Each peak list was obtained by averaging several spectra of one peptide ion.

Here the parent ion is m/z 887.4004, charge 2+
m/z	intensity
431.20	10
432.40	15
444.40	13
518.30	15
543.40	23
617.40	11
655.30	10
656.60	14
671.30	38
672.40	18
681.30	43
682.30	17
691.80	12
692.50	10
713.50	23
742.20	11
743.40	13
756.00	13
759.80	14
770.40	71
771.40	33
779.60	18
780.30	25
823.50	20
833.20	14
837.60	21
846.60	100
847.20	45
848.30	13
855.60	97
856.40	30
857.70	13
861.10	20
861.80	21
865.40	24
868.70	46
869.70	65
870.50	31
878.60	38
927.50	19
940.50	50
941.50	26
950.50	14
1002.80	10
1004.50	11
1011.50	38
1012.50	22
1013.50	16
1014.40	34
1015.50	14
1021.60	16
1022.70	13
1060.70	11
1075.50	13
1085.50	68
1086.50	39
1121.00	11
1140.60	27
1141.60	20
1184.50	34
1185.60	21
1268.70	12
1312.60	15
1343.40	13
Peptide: ESNMQVASFVYSHM(+15.99)K [98%]
Molecular formula: C76H116N20O25S2 | Share of listed intensity explained: 36% | Taxon: Gallus gallus | Order taken from the database: E1-S2, N3-M4, H13-K15
Explained peaks:
431.20	10	y3+
432.40	15	?
444.40	13	?
518.30	15	y4+
543.40	23	y9++
617.40	11	?
655.30	10	?
656.60	14	?
671.30	38	b6-H2O+
672.40	18	b6-H2O+ 13C
681.30	43	y5+
682.30	17	y5+ 13C
691.80	12	?
692.50	10	?
713.50	23	?
742.20	11	b7-H2O+
743.40	13	?
756.00	13	?
759.80	14	?
770.40	71	?
771.40	33	?
779.60	18	y13++
780.30	25	y6+
823.50	20	?
833.20	14	?
837.60	21	?
846.60	100	?
847.20	45	b8+
848.30	13	b8+ 13C
855.60	97	?
856.40	30	?
857.70	13	?
861.10	20	?
861.80	21	?
865.40	24	?
868.70	46	?
869.70	65	?
870.50	31	?
878.60	38	p-H2O++
927.50	19	y7+
940.50	50	?
941.50	26	?
950.50	14	?
1002.80	10	?
1004.50	11	?
1011.50	38	?
1012.50	22	?
1013.50	16	?
1014.40	34	y8+
1015.50	14	y8+ 13C
1021.60	16	?
1022.70	13	?
1060.70	11	?
1075.50	13	b10-H2O+
1085.50	68	y9+
1086.50	39	y9+ 13C
1121.00	11	?
1140.60	27	?
1141.60	20	?
1184.50	34	y10+
1185.60	21	y10+ 13C
1268.70	12	?
1312.60	15	y11+
1343.40	13	b12+

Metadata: Sample species: Gallus gallus. For these spectra the fragmentation method was CID. Fragment masses are of low resolution, good to about 0.5 m/z.